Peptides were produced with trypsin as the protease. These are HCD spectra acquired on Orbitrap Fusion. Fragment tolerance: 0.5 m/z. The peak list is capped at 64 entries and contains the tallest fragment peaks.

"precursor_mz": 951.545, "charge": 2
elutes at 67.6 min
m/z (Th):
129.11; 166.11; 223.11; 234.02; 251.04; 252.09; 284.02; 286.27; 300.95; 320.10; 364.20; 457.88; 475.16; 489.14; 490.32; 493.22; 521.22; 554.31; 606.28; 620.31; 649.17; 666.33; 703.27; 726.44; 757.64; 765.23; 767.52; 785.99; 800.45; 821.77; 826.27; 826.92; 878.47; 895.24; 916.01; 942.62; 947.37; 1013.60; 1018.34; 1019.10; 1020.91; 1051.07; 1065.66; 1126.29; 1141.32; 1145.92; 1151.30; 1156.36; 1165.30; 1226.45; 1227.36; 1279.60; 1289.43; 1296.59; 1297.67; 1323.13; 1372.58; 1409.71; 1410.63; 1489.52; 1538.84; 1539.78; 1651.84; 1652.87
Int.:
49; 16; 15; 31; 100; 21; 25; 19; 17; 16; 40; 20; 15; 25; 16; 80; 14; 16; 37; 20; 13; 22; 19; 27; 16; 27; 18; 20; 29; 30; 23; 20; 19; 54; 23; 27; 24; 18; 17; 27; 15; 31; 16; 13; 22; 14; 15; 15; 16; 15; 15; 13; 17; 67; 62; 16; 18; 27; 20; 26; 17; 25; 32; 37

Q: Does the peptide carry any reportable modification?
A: Negative.

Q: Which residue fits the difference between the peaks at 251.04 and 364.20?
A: For a gap of 113.16, the match is leucine or isoleucine (L/I), with residue mass 113.08.

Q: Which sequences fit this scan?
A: IHIELPNEQARLDILK [almost certain]

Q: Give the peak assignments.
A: 251.04: b2, 493.22: b4, 1296.59: y11, 1297.67: y11+i, 895.24: y15^2, 129.11: y1-H2O, 364.20: b3, 606.28: b5, 1652.87: y14+i, 1651.84: y14, 800.45: b7-NH3, 942.62: prec-H2O^2, 1409.71: y12, 826.92: y14^2, 1410.63: y12+i, 878.47: b15^2, 703.27: b6, 1538.84: y13, 475.16: b4-H2O, 223.11: a2, 1279.60: y11-NH3

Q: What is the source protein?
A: 26S proteasome regulatory subunit 10B (psmc6.L, A0A1L8F9T2), residues 313 to 328; the same sequence is also encoded elsewhere (other genes: 3).